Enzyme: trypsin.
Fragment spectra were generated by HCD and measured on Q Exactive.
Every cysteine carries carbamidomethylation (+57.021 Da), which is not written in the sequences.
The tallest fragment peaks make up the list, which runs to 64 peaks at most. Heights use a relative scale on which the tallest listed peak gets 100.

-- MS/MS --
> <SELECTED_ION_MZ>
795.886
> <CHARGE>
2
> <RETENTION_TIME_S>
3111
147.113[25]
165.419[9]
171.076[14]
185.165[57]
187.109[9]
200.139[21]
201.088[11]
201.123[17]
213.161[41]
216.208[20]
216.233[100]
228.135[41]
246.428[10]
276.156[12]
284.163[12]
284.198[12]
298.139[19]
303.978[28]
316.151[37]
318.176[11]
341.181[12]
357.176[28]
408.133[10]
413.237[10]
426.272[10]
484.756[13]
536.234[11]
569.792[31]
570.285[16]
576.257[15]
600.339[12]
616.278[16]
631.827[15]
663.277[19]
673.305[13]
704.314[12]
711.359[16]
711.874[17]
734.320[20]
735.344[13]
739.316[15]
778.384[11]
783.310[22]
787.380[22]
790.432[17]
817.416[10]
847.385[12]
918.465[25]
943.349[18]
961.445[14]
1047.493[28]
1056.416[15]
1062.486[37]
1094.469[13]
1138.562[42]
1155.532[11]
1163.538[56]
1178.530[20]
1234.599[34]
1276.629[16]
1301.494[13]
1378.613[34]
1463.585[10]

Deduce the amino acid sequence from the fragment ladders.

With a charge of 2+, the precursor at m/z 795.886 amounts to 1589.757 Da as a neutral molecule.

We read the y series from the C-terminus, starting from water plus a proton (19.018):
y1 147.113: +128.095 = K
y3 318.176: +171.063 = a gap, perhaps G + N
y5 576.257: +258.081 = perhaps E + E
y6 704.314: +128.057 = Q
y7 817.416: +113.102 = L/I
y8 918.465: +101.049 = T
y9 1047.493: +129.028 = E
y10 1178.530: +131.037 = M
y12 1378.613: +200.083 = a gap, perhaps A + E
MH+ exceeds the last y ion by 212.15, corresponding to a gap, perhaps L/I + V

b ladder as read from the N-terminus, with a proton (1.007) as the base:
b2 213.161: +212.154 = a gap, perhaps L/I + V
b3 284.198: +71.037 = A
b4 413.237: +129.039 = E

Reading, N- to C-terminus: {212.154}AEMETLQ{258.081}{171.063}K (unresolved stretches are given as masses). Each L may be isoleucine.

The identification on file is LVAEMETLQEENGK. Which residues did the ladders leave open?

212.154: LV, 212.152 by calculation
258.081: EE, 258.085 by calculation
171.063: NG, 171.064 by calculation
Its calculated mass is 1589.761 Da, and the precursor gives 1589.757.

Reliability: near certain, 99%
Matched peaks:
185.165,a2
213.161,b2
1378.613,y12
1047.493,y9
918.465,y8
147.113,y1
787.380,p-NH3(2+)
1178.530,y10
576.257,y5
284.198,b3
704.314,y6
318.176,y3
817.416,y7
413.237,b4
187.109,y2-NH3